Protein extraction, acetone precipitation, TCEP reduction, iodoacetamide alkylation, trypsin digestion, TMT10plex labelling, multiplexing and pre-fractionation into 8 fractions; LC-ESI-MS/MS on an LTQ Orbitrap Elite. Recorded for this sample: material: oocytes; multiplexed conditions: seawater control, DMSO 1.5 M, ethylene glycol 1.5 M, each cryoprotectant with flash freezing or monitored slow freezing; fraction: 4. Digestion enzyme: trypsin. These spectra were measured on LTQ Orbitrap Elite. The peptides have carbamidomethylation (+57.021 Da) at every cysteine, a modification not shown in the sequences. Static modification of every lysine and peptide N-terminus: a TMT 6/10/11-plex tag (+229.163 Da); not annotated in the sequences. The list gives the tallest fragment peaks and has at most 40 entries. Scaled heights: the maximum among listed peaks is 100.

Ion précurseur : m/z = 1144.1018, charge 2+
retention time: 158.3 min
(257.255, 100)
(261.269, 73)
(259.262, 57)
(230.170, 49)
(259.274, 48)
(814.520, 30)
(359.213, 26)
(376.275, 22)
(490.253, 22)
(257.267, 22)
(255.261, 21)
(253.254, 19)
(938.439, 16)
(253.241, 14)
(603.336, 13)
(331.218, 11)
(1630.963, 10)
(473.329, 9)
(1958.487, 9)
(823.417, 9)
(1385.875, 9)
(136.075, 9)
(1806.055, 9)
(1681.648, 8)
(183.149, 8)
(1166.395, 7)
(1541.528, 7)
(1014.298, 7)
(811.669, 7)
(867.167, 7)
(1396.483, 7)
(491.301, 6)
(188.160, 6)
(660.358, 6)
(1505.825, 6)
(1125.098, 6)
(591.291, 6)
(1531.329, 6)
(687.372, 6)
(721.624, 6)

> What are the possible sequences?
* EMIGYDAATYEPLLDK [high, 99%]

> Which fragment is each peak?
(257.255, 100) ?
(261.269, 73) ?
(259.262, 57) ?
(230.170, 49) tag ion
(259.274, 48) ?
(814.520, 30) y5
(359.213, 26) b1
(376.275, 22) y1
(490.253, 22) b2
(257.267, 22) ?
(255.261, 21) ?
(253.254, 19) ?
(938.439, 16) b6
(253.241, 14) ?
(603.336, 13) b3
(331.218, 11) a1
(1630.963, 10) ?
(473.329, 9) ?
(1958.487, 9) ?
(823.417, 9) b5
(1385.875, 9) ?
(136.075, 9) immonium Y
(1806.055, 9) ?
(1681.648, 8) ?
(183.149, 8) ?
(1166.395, 7) ?
(1541.528, 7) ?
(1014.298, 7) ?
(811.669, 7) ?
(867.167, 7) ?
(1396.483, 7) ?
(491.301, 6) y2
(188.160, 6) ?
(660.358, 6) b4
(1505.825, 6) ?
(1125.098, 6) ?
(591.291, 6) ?
(1531.329, 6) ?
(687.372, 6) ?
(721.624, 6) ?

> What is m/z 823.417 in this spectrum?
m/z 823.417 represents b5, namely the first 5 residues (EMIGY), charge 1+.